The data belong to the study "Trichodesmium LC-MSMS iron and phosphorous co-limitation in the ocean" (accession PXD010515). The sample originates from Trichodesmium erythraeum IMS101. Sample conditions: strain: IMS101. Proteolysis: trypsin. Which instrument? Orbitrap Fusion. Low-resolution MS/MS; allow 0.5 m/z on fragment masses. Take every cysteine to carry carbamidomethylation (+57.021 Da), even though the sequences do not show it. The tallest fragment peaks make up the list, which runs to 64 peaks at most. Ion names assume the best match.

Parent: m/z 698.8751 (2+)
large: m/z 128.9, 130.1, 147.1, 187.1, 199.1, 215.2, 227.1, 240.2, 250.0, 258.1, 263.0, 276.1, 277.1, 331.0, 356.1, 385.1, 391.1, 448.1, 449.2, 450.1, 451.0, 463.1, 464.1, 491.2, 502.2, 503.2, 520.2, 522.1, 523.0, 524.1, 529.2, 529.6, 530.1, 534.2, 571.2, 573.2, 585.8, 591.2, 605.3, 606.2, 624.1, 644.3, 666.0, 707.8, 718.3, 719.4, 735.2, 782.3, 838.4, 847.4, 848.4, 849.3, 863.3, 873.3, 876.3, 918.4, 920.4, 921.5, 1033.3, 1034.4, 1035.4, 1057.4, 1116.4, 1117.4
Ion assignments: 147.1: y(1) | 199.1: a(2) | 227.1: b(2) | 276.1: y(2) | 391.1: y(3) | 520.2: y(11)-H2O++ | 529.2: y(11)++ | 534.2: b(5) | 573.2: y(5)-H2O or b(6)-H2O | 585.8: y(12)++ | 591.2: y(5) or b(6) | 644.3: b(7)-H2O | 735.2: y(7) | 863.3: y(9) | 920.4: y(10) | 921.5: y(10) iso1 | 1057.4: y(11)
Peptide: LIIHGGAGSSLDEK - 99%
Molecular formula: C60H101N17O21; Intensity explained: 30%; Protein match: Asparaginase (Tery_0258, Q119T2); Neutral mass: 1395.736 Da; Order not fixed by the main ion series: G6-A7, G8-L11